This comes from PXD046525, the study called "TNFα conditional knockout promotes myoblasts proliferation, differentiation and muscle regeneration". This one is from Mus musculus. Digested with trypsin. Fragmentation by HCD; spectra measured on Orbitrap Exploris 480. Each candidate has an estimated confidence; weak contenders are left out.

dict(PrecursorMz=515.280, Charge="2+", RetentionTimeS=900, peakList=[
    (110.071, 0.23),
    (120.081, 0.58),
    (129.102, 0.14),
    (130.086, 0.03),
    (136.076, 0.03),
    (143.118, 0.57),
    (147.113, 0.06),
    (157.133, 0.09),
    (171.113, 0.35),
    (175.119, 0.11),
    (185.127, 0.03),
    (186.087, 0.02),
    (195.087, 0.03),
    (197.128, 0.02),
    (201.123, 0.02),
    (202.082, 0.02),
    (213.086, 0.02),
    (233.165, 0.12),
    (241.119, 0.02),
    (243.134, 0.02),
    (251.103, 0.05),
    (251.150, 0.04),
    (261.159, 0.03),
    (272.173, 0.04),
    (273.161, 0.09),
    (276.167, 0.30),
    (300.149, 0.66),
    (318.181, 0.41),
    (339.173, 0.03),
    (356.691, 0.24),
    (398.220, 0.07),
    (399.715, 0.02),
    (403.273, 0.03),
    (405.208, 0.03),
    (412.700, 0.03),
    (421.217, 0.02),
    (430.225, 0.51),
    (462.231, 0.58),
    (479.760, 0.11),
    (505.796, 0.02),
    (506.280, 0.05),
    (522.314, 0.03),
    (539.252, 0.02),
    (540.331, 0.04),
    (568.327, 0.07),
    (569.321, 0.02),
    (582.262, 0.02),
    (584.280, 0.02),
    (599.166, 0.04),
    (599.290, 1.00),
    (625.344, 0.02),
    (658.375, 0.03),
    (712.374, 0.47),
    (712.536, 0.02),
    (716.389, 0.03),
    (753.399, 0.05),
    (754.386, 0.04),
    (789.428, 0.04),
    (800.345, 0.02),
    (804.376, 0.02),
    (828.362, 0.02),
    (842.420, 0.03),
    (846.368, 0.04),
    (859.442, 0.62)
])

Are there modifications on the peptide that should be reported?
No.

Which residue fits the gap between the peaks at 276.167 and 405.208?
Difference 129.041, in line with glutamate (E) (residue mass 129.043).

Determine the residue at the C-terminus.
Arginine (R).

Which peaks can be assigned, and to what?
{"175.119": "y1 +R", "276.167": "y2 +T", "405.208": "y3 +E", "462.231": "y4 +G", "599.290": "y5 +H", "300.149": "y5 2+", "712.374": "y6 +L", "356.691": "y6 2+", "859.442": "y7 +F", "430.225": "y7 2+", "479.760": "y8 2+ +V", "171.113": "b2 +AV", "318.181": "b3 +F", "568.327": "b5 +LH", "625.344": "b6 +G", "754.386": "b7 +E", "582.262": "y5-NH3", "842.420": "y7-NH3", "421.217": "y7-H2O 2+", "143.118": "a2", "540.331": "a5", "195.087": "internal-HG", "233.165": "internal-FL-CO", "251.150": "internal-LH", "261.159": "internal-FL", "398.220": "internal-FLH", "110.071": "imm(H)", "120.081": "imm(F)"}

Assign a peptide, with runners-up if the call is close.
AVFLHGETR - 99%